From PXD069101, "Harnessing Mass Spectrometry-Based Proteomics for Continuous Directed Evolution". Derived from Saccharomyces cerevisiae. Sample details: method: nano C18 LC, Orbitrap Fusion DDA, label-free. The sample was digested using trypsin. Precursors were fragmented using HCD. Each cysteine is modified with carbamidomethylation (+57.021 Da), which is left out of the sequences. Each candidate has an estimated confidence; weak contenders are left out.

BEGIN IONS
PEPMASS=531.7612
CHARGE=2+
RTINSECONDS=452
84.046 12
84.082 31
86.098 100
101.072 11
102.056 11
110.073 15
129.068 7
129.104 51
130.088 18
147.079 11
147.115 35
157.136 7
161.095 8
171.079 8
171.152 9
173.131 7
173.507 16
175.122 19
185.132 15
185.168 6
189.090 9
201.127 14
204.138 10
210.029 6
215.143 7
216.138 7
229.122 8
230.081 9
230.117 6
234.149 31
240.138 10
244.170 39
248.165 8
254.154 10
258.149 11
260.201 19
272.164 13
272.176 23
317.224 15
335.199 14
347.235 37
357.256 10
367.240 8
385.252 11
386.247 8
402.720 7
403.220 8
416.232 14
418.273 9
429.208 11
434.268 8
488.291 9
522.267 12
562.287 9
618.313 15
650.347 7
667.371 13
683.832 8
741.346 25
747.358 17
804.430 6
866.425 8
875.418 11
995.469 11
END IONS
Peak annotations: immonium L/I at 86.098 | y3 at 347.235 | y1 at 147.115 | immonium K-NH3 at 84.082 | y2 at 234.149 | y1-NH3 at 130.088 | immonium Q-NH3 at 84.046 | immonium Q at 101.072 | y4 at 434.268 | y2-H2O at 216.138
Best hit: SNDPQSSLSK (confidence 0.65); else LSDEDAEKR (confidence 0.05)
The evidence is split between these peptides.